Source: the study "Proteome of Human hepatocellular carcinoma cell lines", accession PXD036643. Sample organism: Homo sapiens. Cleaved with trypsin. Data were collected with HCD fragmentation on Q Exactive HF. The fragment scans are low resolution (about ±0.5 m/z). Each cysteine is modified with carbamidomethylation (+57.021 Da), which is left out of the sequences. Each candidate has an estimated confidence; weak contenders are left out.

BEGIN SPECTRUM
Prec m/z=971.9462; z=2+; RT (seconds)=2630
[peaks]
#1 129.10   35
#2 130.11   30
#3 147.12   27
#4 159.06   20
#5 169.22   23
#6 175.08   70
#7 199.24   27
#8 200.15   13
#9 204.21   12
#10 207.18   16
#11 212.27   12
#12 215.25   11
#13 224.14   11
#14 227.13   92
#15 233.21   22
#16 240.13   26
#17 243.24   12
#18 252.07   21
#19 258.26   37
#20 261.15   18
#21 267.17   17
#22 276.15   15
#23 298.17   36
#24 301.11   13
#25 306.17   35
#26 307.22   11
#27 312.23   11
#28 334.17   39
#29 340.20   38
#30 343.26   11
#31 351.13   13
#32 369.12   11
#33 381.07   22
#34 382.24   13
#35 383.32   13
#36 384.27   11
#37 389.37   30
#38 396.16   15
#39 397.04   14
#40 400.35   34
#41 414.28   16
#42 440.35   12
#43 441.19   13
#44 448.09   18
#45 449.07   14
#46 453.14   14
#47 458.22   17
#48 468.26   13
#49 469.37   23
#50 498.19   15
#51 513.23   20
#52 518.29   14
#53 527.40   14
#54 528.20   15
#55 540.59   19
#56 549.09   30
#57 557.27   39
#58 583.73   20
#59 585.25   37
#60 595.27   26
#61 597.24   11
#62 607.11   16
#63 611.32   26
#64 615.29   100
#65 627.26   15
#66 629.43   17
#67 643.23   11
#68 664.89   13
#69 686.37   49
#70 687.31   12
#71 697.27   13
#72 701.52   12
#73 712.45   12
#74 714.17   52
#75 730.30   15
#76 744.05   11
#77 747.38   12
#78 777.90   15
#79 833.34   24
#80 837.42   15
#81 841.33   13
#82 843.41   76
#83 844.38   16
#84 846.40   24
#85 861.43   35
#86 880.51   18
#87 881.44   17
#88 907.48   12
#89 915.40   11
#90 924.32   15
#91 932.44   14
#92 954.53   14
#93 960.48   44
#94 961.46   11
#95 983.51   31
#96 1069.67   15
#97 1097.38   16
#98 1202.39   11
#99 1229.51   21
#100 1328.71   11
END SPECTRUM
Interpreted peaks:
y1+: 147.12
y2+: 276.15
y3+: 389.37
y4+: 518.29
y6+: 686.37
y7+: 846.40
y8+: 983.51
b2+: 334.17
b3+: 448.09
b4+: 585.25
b5+: 714.17
b6+: 861.43
b7+: 960.48
b10+: 1328.71
y1-H2O+: 129.10
b5-NH3+: 697.27
b6-H2O+: 843.41
a2+: 306.17
a4+: 557.27
a6+: 833.34
y5+ or y10++: 615.29
y10+ or a9+: 1229.51
imm(W): 159.06
y6+ isotope: 687.31
b7+ isotope: 961.46
Sequence: FWNHEFVHCAPEIEK
Assignment confidence: 99%
Alternatives: n/a
Monoisotopic mass: 1941.8832 Da; Intensity explained: 37%; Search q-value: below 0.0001; Measured neutral mass: 1941.878 Da; Order not shown by the fragments: F1-W2